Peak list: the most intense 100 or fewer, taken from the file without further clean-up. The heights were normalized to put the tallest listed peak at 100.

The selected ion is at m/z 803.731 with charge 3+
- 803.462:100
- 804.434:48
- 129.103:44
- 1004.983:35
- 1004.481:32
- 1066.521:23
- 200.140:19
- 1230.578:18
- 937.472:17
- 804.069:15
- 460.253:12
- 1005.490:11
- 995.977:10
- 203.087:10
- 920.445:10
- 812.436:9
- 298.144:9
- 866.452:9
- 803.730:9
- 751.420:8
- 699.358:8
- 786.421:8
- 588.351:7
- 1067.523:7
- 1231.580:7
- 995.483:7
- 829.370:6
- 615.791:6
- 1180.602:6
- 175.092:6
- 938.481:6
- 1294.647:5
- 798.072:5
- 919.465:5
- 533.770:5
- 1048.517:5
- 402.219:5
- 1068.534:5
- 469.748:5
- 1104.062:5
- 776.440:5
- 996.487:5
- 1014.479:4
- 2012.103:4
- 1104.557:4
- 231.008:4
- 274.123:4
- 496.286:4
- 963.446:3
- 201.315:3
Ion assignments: 460.253 y4, 588.351 y5 +K, 751.420 y6 +Y, 866.452 y7 +D, 937.472 y8 +A, 1066.521 y9 +E, 533.770 y9 2+, 1294.647 y11 +DI, 920.445 y16 2+, 1004.481 y18 2+ +PA, 1104.062 y20 2+ +AK, 203.087 b2 +AM, 274.123 b3 +A, 402.219 b4 +K, 699.358 b7 +PAE, 812.436 b8 +I, 1014.479 b10 +SD, 1230.578 b12 +TD, 615.791 b12 2+, 129.103 y1-H2O, 919.465 y8-H2O, 1048.517 y9-H2O, 995.483 y18-H2O 2+, 995.977 y18-NH3 2+, 175.092 a2, 798.072 parent-NH3 3+, 803.730 parent 3+, 200.140 int(AK), 298.144 int(PAE), 804.069 parent 3+ isotope, 938.481 y8 isotope, 996.487 y18-NH3 2+ isotope, 1004.983 y18 2+ isotope, 1005.490 y18 2+ 2nd isotope, 1067.523 y9 isotope, 1068.534 y9 2nd isotope, 1104.557 y20 2+ isotope, 1231.580 b12 isotope
Candidate: AMAKPAEISDTDIEADYKANQK (99%)
PTMs: none; Formula: C102H165N27O38S; Monoisotopic mass: 2408.1530 Da; Backbone bonds with an ion: 15 of 21; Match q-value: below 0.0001; Source protein: Periplasmic chaperone PpiD (C3Y92_03140, A0A4P6HMG5); Residues: 238-259; Observed mass: 2408.171 Da; Residues whose order the peaks leave open: A1-M2, P5-A6, S9-D10, A19-K22

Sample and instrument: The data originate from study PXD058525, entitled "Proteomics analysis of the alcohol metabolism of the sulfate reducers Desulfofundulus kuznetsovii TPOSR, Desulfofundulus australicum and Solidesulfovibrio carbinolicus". Recorded for this sample: material: cells; genotype: wild type; treatment: electron donor: methanol; dose: 20 mM; medium: sulfate basal medium with cobalt and vitamin B12; time: mid-exponential phase. Digest: trypsin. Fragmentation: HCD; instrument: Orbitrap Exploris 480.